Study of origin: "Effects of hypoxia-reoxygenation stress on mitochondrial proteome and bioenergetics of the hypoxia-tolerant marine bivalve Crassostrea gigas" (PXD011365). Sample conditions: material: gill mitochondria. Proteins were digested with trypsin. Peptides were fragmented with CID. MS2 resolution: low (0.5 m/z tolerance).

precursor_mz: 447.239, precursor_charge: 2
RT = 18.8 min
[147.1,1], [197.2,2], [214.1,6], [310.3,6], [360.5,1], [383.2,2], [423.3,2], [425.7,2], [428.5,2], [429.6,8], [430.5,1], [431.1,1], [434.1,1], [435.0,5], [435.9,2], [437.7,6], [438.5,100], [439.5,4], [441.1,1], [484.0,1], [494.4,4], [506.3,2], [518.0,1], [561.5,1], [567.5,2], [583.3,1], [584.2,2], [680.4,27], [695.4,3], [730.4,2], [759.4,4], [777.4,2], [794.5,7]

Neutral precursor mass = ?
892.463 Da. Working: subtract the proton mass 1.00728 from the m/z, then multiply by 2.

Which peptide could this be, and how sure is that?
VNGEAIYK (confidence 99%)

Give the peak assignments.
147.1  y1
197.2  b2-NH3
214.1  b2
310.3  y2
423.3  y3
438.5  prec-H2O++
494.4  y4
567.5  b6-NH3
680.4  y6
730.4  b7-NH3
777.4  y7-NH3
794.5  y7

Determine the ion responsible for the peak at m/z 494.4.
Ion: y4. m/z: 494.4. Corresponds to the last 4 residues (AIYK), charge 1+.

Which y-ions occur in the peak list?
y1, y2, y3, y4, y6 and y7.